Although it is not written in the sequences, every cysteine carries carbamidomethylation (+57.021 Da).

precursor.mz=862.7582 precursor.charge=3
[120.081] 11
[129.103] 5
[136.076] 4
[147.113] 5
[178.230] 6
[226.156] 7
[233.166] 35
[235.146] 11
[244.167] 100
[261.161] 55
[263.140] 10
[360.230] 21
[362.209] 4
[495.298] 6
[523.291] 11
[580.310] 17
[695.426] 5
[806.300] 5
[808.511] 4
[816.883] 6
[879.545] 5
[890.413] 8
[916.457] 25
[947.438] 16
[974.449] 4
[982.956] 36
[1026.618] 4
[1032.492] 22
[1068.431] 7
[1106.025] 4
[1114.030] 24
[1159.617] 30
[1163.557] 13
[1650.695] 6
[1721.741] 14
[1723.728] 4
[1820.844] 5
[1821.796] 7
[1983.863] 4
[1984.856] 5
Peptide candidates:
#1 FLVYVANFDENDPRTFEGIDPK (90%)
Formula: C119H172N28O37
Explained intensity: 81%
Bonds covered: 10 of 21
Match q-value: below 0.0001
Observed mass: 2585.253 Da
Residues the ladder does not order: F1-L2, D9-D12, P13-D20
Interpreted peaks: y2 = 244.167, b2 = 261.161, y17(2+) = 982.956, a2 = 233.166, y10 = 1159.617, y19(2+) = 1114.030, y18(2+) = 1032.492, b3 = 360.230, y10(2+) = 580.310, y16(2+) = 947.438, y20(2+) = 1163.557, internal VY-CO = 235.146, immonium F = 120.081, b4 = 523.291, internal VY = 263.140, y15(2+) = 890.413, y2-H2O = 226.156, a4 = 495.298, y14(2+) = 816.883, y1 = 147.113, y1-H2O = 129.103, b19-NH3(2+) = 1106.025, y17-NH3(2+) = 974.449, immonium Y = 136.076, internal VYV = 362.209

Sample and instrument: The proteins were cleaved with trypsin. Recorded with HCD fragmentation (instrument: Orbitrap Fusion Lumos).